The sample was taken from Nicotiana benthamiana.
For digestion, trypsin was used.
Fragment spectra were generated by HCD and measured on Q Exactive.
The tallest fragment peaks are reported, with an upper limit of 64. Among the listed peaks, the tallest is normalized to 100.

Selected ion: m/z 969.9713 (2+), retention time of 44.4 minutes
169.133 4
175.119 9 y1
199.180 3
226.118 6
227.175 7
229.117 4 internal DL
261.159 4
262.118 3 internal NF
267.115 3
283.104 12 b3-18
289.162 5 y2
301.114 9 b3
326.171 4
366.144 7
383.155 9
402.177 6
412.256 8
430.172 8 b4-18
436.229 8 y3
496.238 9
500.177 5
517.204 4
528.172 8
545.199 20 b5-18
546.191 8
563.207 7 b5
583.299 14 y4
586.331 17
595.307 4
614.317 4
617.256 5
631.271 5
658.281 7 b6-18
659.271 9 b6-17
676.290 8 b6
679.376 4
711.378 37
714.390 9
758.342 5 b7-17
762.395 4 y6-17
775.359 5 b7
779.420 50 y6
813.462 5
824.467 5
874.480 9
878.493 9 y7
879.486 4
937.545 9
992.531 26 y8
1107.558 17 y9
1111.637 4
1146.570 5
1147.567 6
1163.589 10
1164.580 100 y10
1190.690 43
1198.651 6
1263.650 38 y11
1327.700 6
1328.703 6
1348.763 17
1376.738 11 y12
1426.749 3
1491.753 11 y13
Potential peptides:
- EGNFDLVGN[Deamidated]NVPVFFNR (0.98)
Mods: deamidation on N9
Chemical formula: C88H127N23O27
Calculated mass: 1937.9272 Da
Mass error: +0.4 ppm
Intensity explained: 56%
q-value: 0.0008
Neutral mass: 1937.928 Da